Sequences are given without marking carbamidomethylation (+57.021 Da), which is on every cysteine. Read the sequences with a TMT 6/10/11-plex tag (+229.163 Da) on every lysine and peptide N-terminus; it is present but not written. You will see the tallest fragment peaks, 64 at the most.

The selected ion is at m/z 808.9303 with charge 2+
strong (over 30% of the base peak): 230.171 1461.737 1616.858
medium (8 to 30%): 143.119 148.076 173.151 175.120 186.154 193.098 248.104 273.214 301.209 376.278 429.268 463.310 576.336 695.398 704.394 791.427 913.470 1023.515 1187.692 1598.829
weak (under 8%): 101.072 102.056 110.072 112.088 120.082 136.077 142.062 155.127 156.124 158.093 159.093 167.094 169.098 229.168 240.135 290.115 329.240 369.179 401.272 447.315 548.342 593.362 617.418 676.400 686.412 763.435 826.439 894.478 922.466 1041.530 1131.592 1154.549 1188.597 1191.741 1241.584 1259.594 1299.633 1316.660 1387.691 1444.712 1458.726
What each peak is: 376.278 -> y1 +K, 463.310 -> y2 +S, 695.398 -> y4 +TM, 826.439 -> y5 +M, 913.470 -> y6 +S, 1041.530 -> y7 +Q, 1188.597 -> y8 +F, 1316.660 -> y9 +Q, 301.209 -> b1 +A, 429.268 -> b2 +Q, 576.336 -> b3 +F, 704.394 -> b4 +Q, 791.427 -> b5 +S, 922.466 -> b6 +M, 1023.515 -> b7 +T, 1154.549 -> b8 +M, 1241.584 -> b9 +S, 1299.633 -> y9-17, 273.214 -> a1, 401.272 -> a2, 548.342 -> a3, 676.400 -> a4, 763.435 -> a5, 894.478 -> a6, 1616.858 -> p, 101.072 -> imm(Q), 120.082 -> imm(F), 230.171 -> tag ion
Rank 1: AQFQSMTMSK - 99%
Modified residues: only the fixed ones
Molecular formula: C64[13C]8H119N15[15N]2O20S2
Theoretical neutral mass: 1615.8468 Da
Explained intensity: 63%
Backbone bonds with an ion: 9 of 9
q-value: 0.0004
Protein's organism: Cupriavidus necator
Observed mass: 1615.846 Da

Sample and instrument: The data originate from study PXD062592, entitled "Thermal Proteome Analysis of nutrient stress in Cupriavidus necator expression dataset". Taxonomy: Cupriavidus necator H16. Sample conditions: strain: H16; material: cells. The protease here was trypsin. For these measurements the instrument was Q Exactive. Charge deconvolution was applied to those fragments whose charge was readable.